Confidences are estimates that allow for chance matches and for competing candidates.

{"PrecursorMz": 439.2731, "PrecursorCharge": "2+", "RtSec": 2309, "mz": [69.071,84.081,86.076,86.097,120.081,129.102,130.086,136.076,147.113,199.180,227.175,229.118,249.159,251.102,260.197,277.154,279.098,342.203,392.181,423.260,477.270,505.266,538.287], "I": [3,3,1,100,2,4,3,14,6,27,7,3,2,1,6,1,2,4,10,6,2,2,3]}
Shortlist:
  ILLDYLK (near certain)
Modified residues: none; Mass error: -0.5 ppm; Matched intensity: 96%; Bond coverage: 5 of 6; Observed mass: 876.532 Da; Order not fixed by the main ion series: none
Peak identities: imm. K-NH3 = 84.081 | imm. L/I = 86.097 | y1-H2O = 129.102 | y1-NH3 = 130.086 | imm. Y = 136.076 | y1 = 147.113 | a2 = 199.180 | b2 = 227.175 | int(LD) = 229.118 | int(YL-CO) = 249.159 | int(DY-CO) = 251.102 | y2 = 260.197 | int(YL) = 277.154 | int(DY) = 279.098 | int(LLD) = 342.203 | int(LDY) = 392.181 | y3 = 423.260 | int(LLDY) = 505.266 | y4 = 538.287

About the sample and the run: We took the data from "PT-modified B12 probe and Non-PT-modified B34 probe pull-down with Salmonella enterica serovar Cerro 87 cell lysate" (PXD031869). The sample originates from Salmonella enterica subsp. enterica serovar Cerro. The sample: strain: Cerro 87; material: cell lysate pull-down; medium: LB; treatment: PT-modified DNA probe B12 pull-down. Proteolysis was carried out with trypsin. Analysis was carried out on Q Exactive.